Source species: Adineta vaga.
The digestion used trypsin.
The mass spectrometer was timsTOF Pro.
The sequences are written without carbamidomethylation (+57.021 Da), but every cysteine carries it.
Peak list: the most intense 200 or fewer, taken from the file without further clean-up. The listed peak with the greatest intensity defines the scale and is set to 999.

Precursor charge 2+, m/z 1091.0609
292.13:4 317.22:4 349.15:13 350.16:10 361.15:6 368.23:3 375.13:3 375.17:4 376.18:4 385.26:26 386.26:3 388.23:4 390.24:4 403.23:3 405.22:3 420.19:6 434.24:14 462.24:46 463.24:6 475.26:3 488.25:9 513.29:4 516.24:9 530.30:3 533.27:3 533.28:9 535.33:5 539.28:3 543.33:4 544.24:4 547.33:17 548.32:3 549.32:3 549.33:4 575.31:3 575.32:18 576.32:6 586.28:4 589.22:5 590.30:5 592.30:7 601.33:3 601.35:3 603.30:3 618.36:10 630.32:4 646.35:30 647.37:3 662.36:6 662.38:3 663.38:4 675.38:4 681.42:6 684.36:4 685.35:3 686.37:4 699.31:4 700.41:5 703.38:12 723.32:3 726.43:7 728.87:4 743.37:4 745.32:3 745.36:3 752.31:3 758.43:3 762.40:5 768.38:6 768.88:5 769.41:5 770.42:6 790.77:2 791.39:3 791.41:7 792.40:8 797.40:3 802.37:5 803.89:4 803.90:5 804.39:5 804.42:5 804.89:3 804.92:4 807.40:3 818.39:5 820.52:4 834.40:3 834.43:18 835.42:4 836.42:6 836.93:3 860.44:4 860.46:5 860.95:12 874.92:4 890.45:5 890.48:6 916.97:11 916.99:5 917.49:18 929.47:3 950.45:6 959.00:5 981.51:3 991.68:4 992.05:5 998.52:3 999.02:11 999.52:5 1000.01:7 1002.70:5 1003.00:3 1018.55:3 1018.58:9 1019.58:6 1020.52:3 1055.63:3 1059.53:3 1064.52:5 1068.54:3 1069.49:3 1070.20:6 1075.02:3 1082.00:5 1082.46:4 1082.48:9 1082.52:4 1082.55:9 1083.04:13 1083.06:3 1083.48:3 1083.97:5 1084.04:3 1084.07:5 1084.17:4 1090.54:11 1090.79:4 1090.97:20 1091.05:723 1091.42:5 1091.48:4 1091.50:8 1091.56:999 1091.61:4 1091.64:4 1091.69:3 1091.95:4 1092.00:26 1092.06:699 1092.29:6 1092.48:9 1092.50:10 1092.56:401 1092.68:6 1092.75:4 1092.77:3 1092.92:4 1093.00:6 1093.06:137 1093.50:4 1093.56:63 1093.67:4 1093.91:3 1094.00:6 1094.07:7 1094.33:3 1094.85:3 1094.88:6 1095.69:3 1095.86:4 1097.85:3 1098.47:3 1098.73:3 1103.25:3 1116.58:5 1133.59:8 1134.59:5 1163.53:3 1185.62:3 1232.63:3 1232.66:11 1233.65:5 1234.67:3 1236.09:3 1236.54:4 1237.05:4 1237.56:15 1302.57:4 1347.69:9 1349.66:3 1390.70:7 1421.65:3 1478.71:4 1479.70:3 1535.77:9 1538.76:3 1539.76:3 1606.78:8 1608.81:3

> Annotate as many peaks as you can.
349.15 [b3], 368.23 [y3-NH3], 375.17 [NYP internal], 385.26 [y3], 386.26 [y3 13C], 390.24 [YIL internal], 405.22 [QYI internal], 434.24 [a4], 462.24 [b4], 463.24 [b4 13C], 547.33 [a5], 548.32 [y4], 575.32 [b5], 576.32 [b5 13C], 618.36 [a6], 646.35 [b6], 662.36 [y5], 703.38 [b7], 768.38 [y13(2+)], 768.88 [y13(2+) 13C], 791.41 [y6], 803.90 [y14(2+)], 834.43 [b8], 860.44 [y15(2+)], 890.48 [y7], 916.99 [y16(2+)], 998.52 [y17(2+)], 1018.58 [y8], 1019.58 [y8 13C], 1082.55 [precursor-NH3(2+)], 1091.05 [precursor(2+)], 1116.58 [y9-NH3], 1133.59 [y9], 1134.59 [y9 13C], 1163.53 [b11], 1232.66 [y10], 1347.69 [y11], 1390.70 [b13], 1478.71 [y12], 1535.77 [y13], 1606.78 [y14]

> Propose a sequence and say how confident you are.
GQYILAGMDVDKVENYPIR (very high)